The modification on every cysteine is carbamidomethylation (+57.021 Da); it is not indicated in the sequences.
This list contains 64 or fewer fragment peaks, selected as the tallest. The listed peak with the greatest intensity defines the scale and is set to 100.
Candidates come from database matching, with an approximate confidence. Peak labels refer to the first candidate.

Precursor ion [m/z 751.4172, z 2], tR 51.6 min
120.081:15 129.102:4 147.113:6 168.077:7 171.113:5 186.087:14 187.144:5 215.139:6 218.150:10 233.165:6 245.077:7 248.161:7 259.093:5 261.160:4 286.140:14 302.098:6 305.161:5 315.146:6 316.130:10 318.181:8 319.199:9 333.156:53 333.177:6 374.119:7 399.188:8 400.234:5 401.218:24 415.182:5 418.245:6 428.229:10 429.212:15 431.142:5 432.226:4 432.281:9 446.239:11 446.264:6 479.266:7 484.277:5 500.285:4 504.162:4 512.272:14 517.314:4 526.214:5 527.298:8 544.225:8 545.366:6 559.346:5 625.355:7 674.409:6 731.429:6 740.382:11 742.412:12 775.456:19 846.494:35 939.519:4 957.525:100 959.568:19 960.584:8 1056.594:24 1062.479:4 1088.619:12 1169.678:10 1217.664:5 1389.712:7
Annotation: y1 +K 147.11, y2 +A 218.15, y3 +D 333.18, y4 +I 446.26, y5 +I 559.35, y7 +TA 731.43, y9 +PE 957.53, y9 2+ 479.27, y10 +V 1056.59, b2 +QG 186.09, b3 +F 333.16, b4 +I 446.24, y1-H2O 129.10, y9-H2O 939.52, b2-H2O 168.08, b3-H2O 315.15, b3-NH3 316.13, b4-H2O 428.23, b4-NH3 429.21, b5-H2O 527.30, a3 305.16, a4 418.25, parent-H2O 2+ 742.41, internal-FI-CO 233.17, internal-FI 261.16, internal-GFI 318.18, internal-PETA 399.19, internal-PETAI 512.27, internal-PETAII 625.36, immonium F 120.08
First choice: QGFIVPETAIIDAK (confidence 99%)
Modifications: none
Precursor error: +0.7 ppm
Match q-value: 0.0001
Protein: N-acetyl-gamma-glutamyl-phosphate reductase (argC, P54899)
Residues: 169-182
Taxon: Synechocystis sp.
Likely co-fragmented peptide: LGDEELATEILATK, charge 2, m/z 751.90; its peaks: b2 171.11, y2 248.16, b3 286.14, y3 319.20, b4 415.18, y4 432.28, b5 544.23, y5 545.37, y6 674.41, y7 775.46, y8 846.49, y10 1088.62, y11 1217.66, y13 1389.71

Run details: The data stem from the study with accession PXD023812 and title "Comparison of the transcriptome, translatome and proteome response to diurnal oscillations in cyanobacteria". Sample organism: Synechocystis sp. PCC 6803 substr. GT-I. The sample: strain: PCC 6803 substrain GT-I; material: cells; medium: BG-11; setting: turbidostat photobioreactor, artificial day-night light regime, 7% CO2. Enzymatic digestion was performed using trypsin. Acquisition details: instrument Q Exactive HF, fragmentation HCD.